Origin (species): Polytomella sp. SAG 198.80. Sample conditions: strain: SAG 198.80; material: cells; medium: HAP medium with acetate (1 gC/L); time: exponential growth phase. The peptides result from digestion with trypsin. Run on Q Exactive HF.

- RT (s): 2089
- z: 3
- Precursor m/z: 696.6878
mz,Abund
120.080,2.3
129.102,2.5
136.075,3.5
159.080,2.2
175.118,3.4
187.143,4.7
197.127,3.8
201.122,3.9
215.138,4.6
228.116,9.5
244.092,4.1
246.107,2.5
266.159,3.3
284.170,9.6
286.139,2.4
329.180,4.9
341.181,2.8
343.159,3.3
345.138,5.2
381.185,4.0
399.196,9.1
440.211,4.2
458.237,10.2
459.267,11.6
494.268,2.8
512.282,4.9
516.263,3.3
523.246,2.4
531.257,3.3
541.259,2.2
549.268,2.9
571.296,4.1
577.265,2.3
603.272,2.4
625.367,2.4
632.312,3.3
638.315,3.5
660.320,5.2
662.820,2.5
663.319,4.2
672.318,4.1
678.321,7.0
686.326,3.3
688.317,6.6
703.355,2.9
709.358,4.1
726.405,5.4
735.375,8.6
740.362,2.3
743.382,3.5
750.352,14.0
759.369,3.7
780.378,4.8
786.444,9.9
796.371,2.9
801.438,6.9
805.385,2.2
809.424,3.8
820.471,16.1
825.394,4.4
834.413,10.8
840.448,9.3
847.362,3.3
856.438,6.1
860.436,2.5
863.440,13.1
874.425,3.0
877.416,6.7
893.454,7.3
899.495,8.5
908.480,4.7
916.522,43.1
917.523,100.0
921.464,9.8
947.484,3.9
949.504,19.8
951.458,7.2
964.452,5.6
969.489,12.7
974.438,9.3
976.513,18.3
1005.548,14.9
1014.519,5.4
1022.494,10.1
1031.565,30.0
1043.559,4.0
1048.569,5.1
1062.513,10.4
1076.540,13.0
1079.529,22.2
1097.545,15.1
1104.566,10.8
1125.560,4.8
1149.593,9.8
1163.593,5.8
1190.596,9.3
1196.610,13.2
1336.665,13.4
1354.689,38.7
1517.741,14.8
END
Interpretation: ITAGDIYGTVQENTLIN[Deamidated]HK
Reliability: confident, 99%
PTMs: deamidation on N17 | Chemical formula: C91H146N24O32 | Calculated monoisotopic mass: 2087.0535 Da | Error: -5.7 ppm | Share of listed intensity explained: 28% | Bond coverage: 12 of 18 | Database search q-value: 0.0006 | Measured neutral mass: 2087.042 Da
Labelled peaks: 129.10 is y1-H2O; 136.08 is Y immonium; 187.14 is a2; 197.13 is b2-H2O; 215.14 is b2; 244.09 is AGD internal; 266.16 is y2-H2O; 284.17 is y2; 286.14 is GDI internal; 329.18 is TVQ internal; 345.14 is ENT internal; 381.19 is y3-H2O; 399.20 is y3; 440.21 is b5-H2O; 494.27 is y4-H2O; 512.28 is y4; 549.27 is y9(2+); 571.30 is b6; 625.37 is y5; 726.41 is y6; 759.37 is y13(2+); 840.45 is y7; 874.43 is b9-H2O; 969.49 is y8; 1079.53 is y9-H2O; 1097.55 is y9; 1196.61 is y10; 1336.67 is y12-H2O; 1354.69 is y12; 1517.74 is y13